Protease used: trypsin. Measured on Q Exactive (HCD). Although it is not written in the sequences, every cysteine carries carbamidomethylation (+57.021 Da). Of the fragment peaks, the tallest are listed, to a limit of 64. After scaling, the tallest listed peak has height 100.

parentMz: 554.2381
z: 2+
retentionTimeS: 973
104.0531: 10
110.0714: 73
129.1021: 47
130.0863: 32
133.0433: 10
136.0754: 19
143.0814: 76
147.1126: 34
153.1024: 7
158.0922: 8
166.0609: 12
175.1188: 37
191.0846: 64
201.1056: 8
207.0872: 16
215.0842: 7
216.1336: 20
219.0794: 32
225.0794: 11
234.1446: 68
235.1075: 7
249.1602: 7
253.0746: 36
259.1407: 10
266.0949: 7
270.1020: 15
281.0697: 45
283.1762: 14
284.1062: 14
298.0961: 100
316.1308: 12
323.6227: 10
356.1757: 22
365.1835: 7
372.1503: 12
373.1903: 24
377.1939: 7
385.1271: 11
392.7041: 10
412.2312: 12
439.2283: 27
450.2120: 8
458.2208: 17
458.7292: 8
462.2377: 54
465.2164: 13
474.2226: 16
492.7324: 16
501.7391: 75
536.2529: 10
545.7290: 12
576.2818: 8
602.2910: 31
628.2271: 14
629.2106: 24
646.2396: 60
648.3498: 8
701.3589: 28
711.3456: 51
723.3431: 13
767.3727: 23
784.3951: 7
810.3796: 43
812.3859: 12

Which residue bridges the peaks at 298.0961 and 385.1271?
Spacing 87.0310 -> serine (S), residue mass 87.0320.

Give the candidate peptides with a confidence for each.
CHSFNPMSK (confidence 99%)

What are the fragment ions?
298.0961  b2+
110.0714  H immonium
234.1446  y2+
191.0846  internal-MS-CO
646.2396  b5+
462.2377  y4+
129.1021  y1-H2O+
810.3796  y7+
147.1126  y1+
219.0794  internal-MS
130.0863  y1-NH3+
629.2106  b5-NH3+
216.1336  y2-H2O+
474.2226  y8++
270.1020  a2+
628.2271  b5-H2O+
465.2164  y8-H2O++
723.3431  y6+
545.7290  precursor-NH3++
372.1503  b6++
316.1308  internal-PMS
385.1271  b3+
133.0433  a1+
323.6227  b5++
104.0531  M immonium
576.2818  y5+
365.1835  y3+
235.1075  internal-SF

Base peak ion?
The ion b2+ gives the peak at m/z 298.0961; it corresponds to the first 2 residues (CH), charge 1+.

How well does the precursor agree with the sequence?
-1.9 ppm, based on a calculated m/z of 554.2391.

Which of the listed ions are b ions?
b2, b3, b5 and b6.